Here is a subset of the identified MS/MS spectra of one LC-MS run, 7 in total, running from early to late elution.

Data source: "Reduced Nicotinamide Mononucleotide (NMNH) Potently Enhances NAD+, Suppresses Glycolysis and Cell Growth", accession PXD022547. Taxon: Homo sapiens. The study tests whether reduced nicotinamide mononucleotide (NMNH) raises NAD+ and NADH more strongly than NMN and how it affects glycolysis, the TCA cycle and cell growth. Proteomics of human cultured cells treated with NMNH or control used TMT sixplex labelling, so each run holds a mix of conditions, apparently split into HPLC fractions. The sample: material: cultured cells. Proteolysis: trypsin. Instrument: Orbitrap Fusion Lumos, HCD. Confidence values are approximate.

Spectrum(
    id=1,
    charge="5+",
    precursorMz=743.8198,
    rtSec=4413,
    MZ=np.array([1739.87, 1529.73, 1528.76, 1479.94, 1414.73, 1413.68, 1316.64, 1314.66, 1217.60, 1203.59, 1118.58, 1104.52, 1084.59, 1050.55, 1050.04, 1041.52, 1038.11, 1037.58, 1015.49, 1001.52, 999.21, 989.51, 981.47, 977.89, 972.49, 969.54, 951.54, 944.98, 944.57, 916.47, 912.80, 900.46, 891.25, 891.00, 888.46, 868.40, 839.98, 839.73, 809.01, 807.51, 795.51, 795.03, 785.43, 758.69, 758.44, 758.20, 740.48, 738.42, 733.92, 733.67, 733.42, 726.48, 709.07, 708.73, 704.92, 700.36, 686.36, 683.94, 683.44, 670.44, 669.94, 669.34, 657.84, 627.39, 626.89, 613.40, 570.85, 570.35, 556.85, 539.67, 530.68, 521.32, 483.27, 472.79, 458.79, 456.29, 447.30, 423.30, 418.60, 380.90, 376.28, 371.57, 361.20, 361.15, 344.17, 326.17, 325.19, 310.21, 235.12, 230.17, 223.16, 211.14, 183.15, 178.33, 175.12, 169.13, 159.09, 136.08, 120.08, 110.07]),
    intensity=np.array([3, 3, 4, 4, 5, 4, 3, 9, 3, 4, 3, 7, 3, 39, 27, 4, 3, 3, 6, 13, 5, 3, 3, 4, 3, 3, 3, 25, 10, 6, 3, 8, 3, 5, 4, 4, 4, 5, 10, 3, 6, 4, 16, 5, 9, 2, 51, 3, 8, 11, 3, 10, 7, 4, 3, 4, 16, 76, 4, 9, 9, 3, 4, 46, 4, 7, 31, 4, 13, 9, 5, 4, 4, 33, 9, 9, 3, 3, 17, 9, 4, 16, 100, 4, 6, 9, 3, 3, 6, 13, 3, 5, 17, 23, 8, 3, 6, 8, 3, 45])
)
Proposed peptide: (+229.16)-GYK(+229.16)HPVLLLHPLGGWTK(+229.16)DDDVPLDWR
Est. probability: 99%
Precursor error: -0.8 ppm
Cleavages seen: 17 of 25
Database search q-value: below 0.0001
Protein match: Bifunctional 3'-phosphoadenosine 5'-phosphosulfate synthase 2 (PAPSS2, O95340)
Location: 433-458
Order not fixed by the main ion series: G1-K3, G14-D18, P22-D24
Fragment matches: {"y1": 175.12, "y2": 361.20, "y5": 686.36, "y6": 785.43, "y7": 900.46, "y8": 1015.49, "y13 2+": 916.47, "y14 2+": 944.98, "y15 2+": 1001.52, "y16 2+": 1050.04, "y16 3+": 700.36, "y17 2+": 1118.58, "b3": 807.51, "b4": 944.57, "b4 2+": 472.79, "b5 2+": 521.32, "b6 2+": 570.85, "b6 3+": 380.90, "b7 2+": 627.39, "b7 3+": 418.60, "b8 2+": 683.94, "b8 3+": 456.29, "b9": 1479.94, "b9 2+": 740.48, "b10 2+": 809.01, "b10 3+": 539.67, "y2-NH3": 344.17, "y5-NH3": 669.34, "y16-NH3 2+": 1041.52, "int. PL-CO": 183.15, "int. PL": 211.14, "int. HP": 235.12, "int. PVL": 310.21, "int. PLGG": 325.19, "int. PLD": 326.17, "H immonium": 110.07, "Y immonium": 136.08, "W immonium": 159.09, "cleaved tag": 230.17, "y16 2+ iso1": 1050.55}

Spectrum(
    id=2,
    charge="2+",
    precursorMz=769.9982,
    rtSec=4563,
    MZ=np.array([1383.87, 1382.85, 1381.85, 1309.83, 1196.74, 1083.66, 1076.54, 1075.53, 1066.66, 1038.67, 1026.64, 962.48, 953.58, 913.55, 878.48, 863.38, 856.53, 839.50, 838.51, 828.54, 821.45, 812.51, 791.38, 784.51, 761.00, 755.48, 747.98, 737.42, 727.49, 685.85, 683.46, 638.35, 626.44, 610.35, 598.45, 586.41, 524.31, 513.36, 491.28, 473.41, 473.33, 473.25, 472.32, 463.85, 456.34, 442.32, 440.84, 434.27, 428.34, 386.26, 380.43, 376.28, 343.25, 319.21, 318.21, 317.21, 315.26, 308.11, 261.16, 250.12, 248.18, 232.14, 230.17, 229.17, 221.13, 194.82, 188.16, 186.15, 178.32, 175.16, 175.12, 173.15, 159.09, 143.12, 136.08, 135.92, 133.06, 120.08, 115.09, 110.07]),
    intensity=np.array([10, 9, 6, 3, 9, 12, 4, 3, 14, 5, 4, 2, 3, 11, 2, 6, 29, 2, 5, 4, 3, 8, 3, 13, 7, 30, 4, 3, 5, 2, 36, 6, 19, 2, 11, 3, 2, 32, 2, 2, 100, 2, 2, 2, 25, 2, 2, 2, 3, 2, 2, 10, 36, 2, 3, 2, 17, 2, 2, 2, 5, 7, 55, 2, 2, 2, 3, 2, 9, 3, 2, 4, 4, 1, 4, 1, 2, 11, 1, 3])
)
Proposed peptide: (+229.16)-LLGIETPLPK(+229.16)
Est. probability: 99%
Precursor error: -2.0 ppm
Cleavages seen: 9 of 9
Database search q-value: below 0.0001
Protein match: Intercellular adhesion molecule 1 (ICAM1, P05362)
Location: 57-66
Order not fixed by the main ion series: none
Fragment matches: {"y1": 376.28, "y2": 473.33, "y3": 586.41, "y4": 683.46, "y5": 784.51, "y6": 913.55, "y7": 1026.64, "y8": 1083.66, "y9": 1196.74, "b1": 343.25, "b2": 456.34, "b3": 513.36, "b4": 626.44, "b5": 755.48, "b6": 856.53, "b7": 953.58, "b8": 1066.66, "b6-H2O": 838.51, "a1": 315.26, "a2": 428.34, "a4": 598.45, "a5": 727.49, "a6": 828.54, "a8": 1038.67, "parent-H2O 2+": 761.00, "cleaved tag": 230.17}

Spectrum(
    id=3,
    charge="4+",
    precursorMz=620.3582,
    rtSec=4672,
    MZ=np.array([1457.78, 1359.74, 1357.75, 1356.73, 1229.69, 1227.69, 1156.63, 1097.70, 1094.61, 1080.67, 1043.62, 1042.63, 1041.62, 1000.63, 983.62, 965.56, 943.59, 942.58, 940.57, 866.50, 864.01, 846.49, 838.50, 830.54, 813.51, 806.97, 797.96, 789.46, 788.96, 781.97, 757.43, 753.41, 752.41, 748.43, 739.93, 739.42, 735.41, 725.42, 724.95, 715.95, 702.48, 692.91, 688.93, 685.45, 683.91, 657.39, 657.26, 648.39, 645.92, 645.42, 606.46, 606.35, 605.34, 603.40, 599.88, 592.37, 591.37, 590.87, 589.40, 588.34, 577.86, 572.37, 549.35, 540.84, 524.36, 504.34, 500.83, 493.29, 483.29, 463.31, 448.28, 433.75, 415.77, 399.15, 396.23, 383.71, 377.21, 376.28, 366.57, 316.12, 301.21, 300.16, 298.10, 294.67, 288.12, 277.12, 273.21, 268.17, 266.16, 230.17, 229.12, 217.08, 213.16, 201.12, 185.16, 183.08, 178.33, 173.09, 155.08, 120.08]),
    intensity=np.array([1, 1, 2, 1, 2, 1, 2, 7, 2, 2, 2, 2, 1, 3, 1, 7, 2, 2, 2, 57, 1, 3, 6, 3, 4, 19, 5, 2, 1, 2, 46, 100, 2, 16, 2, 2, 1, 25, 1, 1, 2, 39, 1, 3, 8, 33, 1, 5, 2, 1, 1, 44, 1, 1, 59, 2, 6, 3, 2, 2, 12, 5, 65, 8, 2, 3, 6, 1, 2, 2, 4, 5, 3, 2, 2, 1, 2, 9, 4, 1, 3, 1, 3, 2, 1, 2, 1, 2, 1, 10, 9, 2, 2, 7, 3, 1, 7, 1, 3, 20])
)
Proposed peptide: (+229.16)-AFTGFIVEADTPGIQIGRK(+229.16)
Est. probability: 99%
Precursor error: -0.4 ppm
Cleavages seen: 15 of 18
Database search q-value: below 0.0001
Protein match: Medium-chain specific acyl-CoA dehydrogenase, mitochondrial (ACADM, P11310)
Location: 218-236
Order not fixed by the main ion series: T3-G4, G13-I14, G17-R18
Fragment matches: {"y1": 376.28, "y3": 589.40, "y4": 702.48, "y5": 830.54, "y5 2+": 415.77, "y7 2+": 500.83, "y8": 1097.70, "y8 2+": 549.35, "y8 3+": 366.57, "y9 2+": 599.88, "y10 2+": 657.39, "y11 2+": 692.91, "y12 2+": 757.43, "y13 2+": 806.97, "b1": 301.21, "b2": 448.28, "b4": 606.35, "b5": 753.41, "b6": 866.50, "b7": 965.56, "b8": 1094.61, "y3-NH3": 572.37, "y4-NH3": 685.45, "y5-NH3": 813.51, "y7-NH3": 983.62, "y8-NH3": 1080.67, "y8-NH3 2+": 540.84, "y9-H2O 2+": 590.87, "y9-NH3 2+": 591.37, "y10-H2O 2+": 648.39, "y11-H2O 2+": 683.91, "y12-H2O 2+": 748.43, "y13-H2O 2+": 797.96, "b4-H2O": 588.34, "a1": 273.21, "a5": 725.42, "a6": 838.50, "int. PG": 155.08, "int. IV-CO": 185.16, "int. VE-CO": 201.12, "int. IV": 213.16, "int. DT": 217.08, "int. VE": 229.12, "int. PGI": 268.17, "int. ADT": 288.12, "int. EAD-H2O": 298.10, "int. VEA": 300.16, "int. EAD": 316.12, "int. PGIQ": 396.23, "F immonium": 120.08, "cleaved tag": 230.17}

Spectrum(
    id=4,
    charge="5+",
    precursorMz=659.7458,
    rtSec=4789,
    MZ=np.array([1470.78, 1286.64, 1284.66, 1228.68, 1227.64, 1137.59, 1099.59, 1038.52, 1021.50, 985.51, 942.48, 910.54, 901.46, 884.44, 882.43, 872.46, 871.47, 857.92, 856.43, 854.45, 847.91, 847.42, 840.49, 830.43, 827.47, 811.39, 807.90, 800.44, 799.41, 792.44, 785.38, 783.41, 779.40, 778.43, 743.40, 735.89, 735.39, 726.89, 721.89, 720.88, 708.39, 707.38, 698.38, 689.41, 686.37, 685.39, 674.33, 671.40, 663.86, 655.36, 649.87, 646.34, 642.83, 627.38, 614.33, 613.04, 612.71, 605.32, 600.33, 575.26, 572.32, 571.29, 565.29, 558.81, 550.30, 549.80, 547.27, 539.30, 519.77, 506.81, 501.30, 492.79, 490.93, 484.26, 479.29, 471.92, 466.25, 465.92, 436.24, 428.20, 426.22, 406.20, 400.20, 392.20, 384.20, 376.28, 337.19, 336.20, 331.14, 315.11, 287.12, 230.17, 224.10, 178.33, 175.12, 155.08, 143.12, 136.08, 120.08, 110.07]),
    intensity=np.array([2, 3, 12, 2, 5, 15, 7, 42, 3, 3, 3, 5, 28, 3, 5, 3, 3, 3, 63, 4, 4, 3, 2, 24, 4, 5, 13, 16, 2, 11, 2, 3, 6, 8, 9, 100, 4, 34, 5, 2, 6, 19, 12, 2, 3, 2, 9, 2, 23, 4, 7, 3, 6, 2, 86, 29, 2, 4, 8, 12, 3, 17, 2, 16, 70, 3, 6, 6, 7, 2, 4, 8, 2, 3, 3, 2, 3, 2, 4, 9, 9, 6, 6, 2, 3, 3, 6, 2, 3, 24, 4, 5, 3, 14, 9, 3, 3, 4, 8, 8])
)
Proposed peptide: (+229.16)-GLRDEALDQVSGIPGC(+57.02)IFVHASGFIGGHR
Est. probability: 99%
Precursor error: -0.1 ppm
Cleavages seen: 22 of 28
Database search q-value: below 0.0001
Protein match: MYG1 exonuclease (MYG1, Q9HB07)
Location: 325-353
Order not fixed by the main ion series: G1-D4, C16-I17, G26-H28
Fragment matches: {"y1": 175.12, "y4": 426.22, "y5": 539.30, "y6": 686.37, "y7": 743.40, "y8": 830.43, "y9": 901.46, "y10": 1038.52, "y10 2+": 519.77, "y11": 1137.59, "y12": 1284.66, "y12 2+": 642.83, "y14 2+": 779.40, "y15 2+": 807.90, "y16 2+": 856.43, "y16 3+": 571.29, "b4": 671.40, "b4 2+": 336.20, "b5": 800.44, "b6": 871.47, "b6 2+": 436.24, "b7 2+": 492.79, "b8": 1099.59, "b8 2+": 550.30, "b9": 1227.64, "b9 2+": 614.33, "b10 2+": 663.86, "b11 2+": 707.38, "b12": 1470.78, "b12 2+": 735.89, "b13 2+": 792.44, "y9-NH3": 884.44, "y10-NH3": 1021.50, "y16-H2O 2+": 847.42, "y16-NH3 2+": 847.91, "b5-NH3": 783.41, "b6-NH3": 854.45, "b9-H2O 2+": 605.32, "b10-NH3 2+": 655.36, "b11-H2O 2+": 698.38, "b12-H2O 2+": 726.89, "int. PG": 155.08, "int. PGC(+57.02)": 315.11, "int. GC(+57.02)I": 331.14, "int. FVH": 384.20, "int. IPGC(+57.02)": 428.20, "int. PGC(+57.02)IF": 575.26, "int. PGC(+57.02)IFV": 674.33, "H immonium": 110.07, "F immonium": 120.08, "cleaved tag": 230.17}

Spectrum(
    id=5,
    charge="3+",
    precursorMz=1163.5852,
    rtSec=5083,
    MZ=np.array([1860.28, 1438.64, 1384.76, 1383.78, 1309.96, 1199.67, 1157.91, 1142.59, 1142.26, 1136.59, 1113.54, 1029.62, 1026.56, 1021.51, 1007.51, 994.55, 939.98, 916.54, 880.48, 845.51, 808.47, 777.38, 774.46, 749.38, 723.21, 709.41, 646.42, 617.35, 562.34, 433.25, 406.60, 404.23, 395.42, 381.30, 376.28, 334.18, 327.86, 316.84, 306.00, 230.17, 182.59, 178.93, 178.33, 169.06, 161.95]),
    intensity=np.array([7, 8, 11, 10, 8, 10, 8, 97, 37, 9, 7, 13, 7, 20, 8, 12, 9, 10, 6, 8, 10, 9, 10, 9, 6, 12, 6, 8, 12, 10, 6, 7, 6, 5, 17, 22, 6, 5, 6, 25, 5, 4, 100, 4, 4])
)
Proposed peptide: (+229.16)-SSVNC(+57.02)PFSSQDM(+15.99)K(+229.16)YPSPFFVFGEK(+229.16)
Est. probability: 90%
Precursor error: -1.8 ppm
Cleavages seen: 10 of 23
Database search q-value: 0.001
Protein match: ATP-dependent RNA helicase A (DHX9, Q08211)
Location: 1025-1048
Order not fixed by the main ion series: S1-S2, V3-N4, P6-F7, S8-D11, M12-S16, P17-F19, G22-E23
Fragment matches: {"y1": 376.28, "y3": 562.34, "y4": 709.41, "y5": 808.47, "y8": 1199.67, "b2": 404.23, "b4": 617.35, "b5": 777.38, "b7": 1021.51, "b11": 1438.64, "a5": 749.38, "parent-CH4SO 3+": 1142.26, "parent-NH3 3+": 1157.91, "cleaved tag": 230.17, "parent-CH4SO 3+ iso1": 1142.59}

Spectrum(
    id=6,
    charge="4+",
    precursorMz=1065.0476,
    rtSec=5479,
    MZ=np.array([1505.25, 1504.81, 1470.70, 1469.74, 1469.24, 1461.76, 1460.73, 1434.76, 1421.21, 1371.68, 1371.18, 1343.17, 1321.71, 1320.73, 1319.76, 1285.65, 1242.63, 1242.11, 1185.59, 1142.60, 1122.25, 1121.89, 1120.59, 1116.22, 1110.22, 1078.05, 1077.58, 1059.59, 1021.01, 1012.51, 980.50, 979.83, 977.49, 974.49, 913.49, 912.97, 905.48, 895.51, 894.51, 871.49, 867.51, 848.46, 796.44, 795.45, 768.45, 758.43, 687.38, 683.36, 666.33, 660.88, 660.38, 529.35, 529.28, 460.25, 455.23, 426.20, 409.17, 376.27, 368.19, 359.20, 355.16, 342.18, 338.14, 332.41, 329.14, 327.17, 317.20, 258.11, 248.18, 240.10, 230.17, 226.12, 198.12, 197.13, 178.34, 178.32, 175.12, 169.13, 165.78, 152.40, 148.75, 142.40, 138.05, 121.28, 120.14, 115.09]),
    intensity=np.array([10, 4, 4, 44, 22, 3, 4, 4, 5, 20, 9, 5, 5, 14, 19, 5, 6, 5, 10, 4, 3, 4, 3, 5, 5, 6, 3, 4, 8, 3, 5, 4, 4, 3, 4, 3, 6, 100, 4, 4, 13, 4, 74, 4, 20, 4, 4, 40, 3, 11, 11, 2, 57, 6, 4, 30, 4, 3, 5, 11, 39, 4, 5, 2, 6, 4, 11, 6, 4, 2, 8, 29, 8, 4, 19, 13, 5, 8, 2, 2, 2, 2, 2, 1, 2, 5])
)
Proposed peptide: (+229.16)-SPDPGIVPQEAPVGNSLSELSEENFDGK(+229.16)FANLTPSR
Est. probability: 99%
Precursor error: -0.7 ppm
Cleavages seen: 21 of 35
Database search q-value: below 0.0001
Protein match: Protein transport protein Sec16A (SEC16A, O15027)
Location: 2022-2057
Order not fixed by the main ion series: P2-D3, P4-G5, P8-A11, P12-V13, G14-N15, S18-L20, N24-D26, G27-K28, N31-L32, P34-S35
Fragment matches: {"y1": 175.12, "y3": 359.20, "y4": 460.25, "y6": 687.38, "y7": 758.43, "y8": 905.48, "y10": 1319.76, "y10 2+": 660.38, "y13 2+": 848.46, "y14 2+": 912.97, "y15 2+": 977.49, "y16 2+": 1021.01, "y19 2+": 1185.59, "y20 2+": 1242.11, "y21 2+": 1285.65, "y23 2+": 1371.18, "y25 2+": 1469.24, "y25 3+": 979.83, "b1": 317.20, "b3": 529.28, "b5": 683.36, "b6": 796.44, "b7": 895.51, "y3-NH3": 342.18, "y16-NH3 2+": 1012.51, "y25-NH3 2+": 1460.73, "a6": 768.45, "a7": 867.51, "int. VP-CO": 169.13, "int. VP": 197.13, "int. PQ-CO": 198.12, "int. PQ": 226.12, "int. QE-H2O": 240.10, "int. QE": 258.11, "int. QEA": 329.14, "int. PQE": 355.16, "int. PVGN": 368.19, "int. PQEA": 426.20, "int. PVGNS": 455.23, "cleaved tag": 230.17, "y10 2+ iso1": 660.88, "y23 2+ iso1": 1371.68, "y25 2+ iso1": 1469.74}

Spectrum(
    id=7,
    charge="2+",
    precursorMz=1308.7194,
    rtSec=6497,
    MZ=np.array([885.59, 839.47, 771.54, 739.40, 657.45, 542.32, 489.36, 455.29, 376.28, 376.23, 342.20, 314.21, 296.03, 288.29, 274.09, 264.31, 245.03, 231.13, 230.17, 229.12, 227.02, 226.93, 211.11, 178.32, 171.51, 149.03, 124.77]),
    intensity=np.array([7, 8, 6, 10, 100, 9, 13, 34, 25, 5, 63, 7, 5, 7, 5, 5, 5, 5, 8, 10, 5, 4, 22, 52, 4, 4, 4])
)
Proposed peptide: (+42.01)-SVLISQSVINYVEEENIPALK(+229.16)
Est. probability: 90%
Precursor error: -0.7 ppm
Cleavages seen: 7 of 20
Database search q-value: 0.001
Protein match: Kinase D-interacting substrate of 220 kDa (KIDINS220, Q9ULH0)
Location: 2-22
Order not fixed by the main ion series: S1-V2, Q6-I17, P18-A19
Fragment matches: {"y1": 376.28, "y2": 489.36, "y4": 657.45, "b2": 229.12, "b3": 342.20, "b4": 455.29, "b5": 542.32, "b2-H2O": 211.11, "b7-H2O": 739.40, "a3": 314.21, "cleaved tag": 230.17}